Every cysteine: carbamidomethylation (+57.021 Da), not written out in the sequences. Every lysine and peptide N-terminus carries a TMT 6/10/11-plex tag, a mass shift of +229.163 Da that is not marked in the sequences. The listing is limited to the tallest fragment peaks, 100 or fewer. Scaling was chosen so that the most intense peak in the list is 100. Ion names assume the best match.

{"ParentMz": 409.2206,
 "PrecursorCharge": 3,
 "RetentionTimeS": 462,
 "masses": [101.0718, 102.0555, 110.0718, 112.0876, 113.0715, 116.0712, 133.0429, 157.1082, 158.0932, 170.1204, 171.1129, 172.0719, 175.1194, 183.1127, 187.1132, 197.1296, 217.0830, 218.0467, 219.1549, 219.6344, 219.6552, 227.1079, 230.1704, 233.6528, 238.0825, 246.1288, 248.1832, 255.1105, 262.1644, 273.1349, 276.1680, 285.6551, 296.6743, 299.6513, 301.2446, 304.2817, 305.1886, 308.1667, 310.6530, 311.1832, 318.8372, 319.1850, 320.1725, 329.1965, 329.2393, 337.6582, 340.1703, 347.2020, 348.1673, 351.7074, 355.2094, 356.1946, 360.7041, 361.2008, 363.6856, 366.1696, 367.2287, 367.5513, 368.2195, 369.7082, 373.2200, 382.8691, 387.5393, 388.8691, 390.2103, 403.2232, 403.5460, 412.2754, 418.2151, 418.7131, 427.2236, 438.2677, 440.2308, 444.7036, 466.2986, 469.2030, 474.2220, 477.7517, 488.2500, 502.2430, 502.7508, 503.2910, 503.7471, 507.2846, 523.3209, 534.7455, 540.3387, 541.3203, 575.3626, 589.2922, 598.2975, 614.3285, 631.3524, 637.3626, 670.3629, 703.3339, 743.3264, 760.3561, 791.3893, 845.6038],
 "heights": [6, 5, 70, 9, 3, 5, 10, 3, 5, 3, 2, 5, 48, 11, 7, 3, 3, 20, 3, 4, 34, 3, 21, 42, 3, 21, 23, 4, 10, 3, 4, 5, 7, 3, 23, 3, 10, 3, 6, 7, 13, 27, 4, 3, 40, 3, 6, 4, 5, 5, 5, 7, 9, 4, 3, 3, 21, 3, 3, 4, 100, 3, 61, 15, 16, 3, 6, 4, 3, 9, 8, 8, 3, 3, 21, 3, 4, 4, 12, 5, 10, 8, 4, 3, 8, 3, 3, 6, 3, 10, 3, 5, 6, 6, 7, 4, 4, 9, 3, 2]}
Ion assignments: {"175.1194": "y1+ +R", "276.1680": "y2+ +T", "373.2200": "y3+ +P", "187.1132": "y3++", "488.2500": "y4+ +D", "589.2922": "y5+ +T", "703.3339": "y6+ +N", "760.3561": "y7+ +G", "329.2393": "b1+ +V", "466.2986": "b2+ +H", "233.6528": "b2++", "523.3209": "b3+ +G", "262.1644": "b3++", "637.3626": "b4+ +N", "319.1850": "b4++", "369.7082": "b5++ +T", "427.2236": "b6++ +D", "157.1082": "y1-H2O+", "158.0932": "y1-NH3+", "355.2094": "y3-H2O+", "356.1946": "y3-NH3+", "743.3264": "y7-NH3+", "360.7041": "b5-H2O++", "361.2008": "b5-NH3++", "418.2151": "b6-H2O++", "418.7131": "b6-NH3++", "301.2446": "a1+", "403.2232": "p-H2O+++", "403.5460": "p-NH3+++", "172.0719": "int. GN", "217.0830": "int. TD", "110.0718": "imm H", "112.0876": "imm R-NH3", "230.1704": "whole tag"}
Leading candidate: VHGNTDPTR (99%)
Molecular formula: C48[13C]4H85N16[15N]O17
Calculated monoisotopic mass: 1224.6414 Da
Precursor mass error: -1.2 ppm
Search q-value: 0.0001
From protein: U5 small nuclear ribonucleoprotein TSSC4 (Tssc4, Q5XIB1)
Observed mass: 1224.640 Da
Residues whose order the peaks leave open: none
Probably mixed in: HACQLSQR (3+, m/z 410.22): y3+ 390.2103, b2+ 438.2677, y4+ 503.2910, b3+ 598.2975, y5+ 631.3524, y6+ 791.3893

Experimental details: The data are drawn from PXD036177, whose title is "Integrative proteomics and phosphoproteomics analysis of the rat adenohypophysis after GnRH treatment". Organism: Rattus norvegicus. Sample conditions: material: adenohypophysis; multiplexed conditions: negative control and GnRH (gonadorelin) treated. The digest was prepared with trypsin. Data were collected with HCD fragmentation on Q Exactive HF.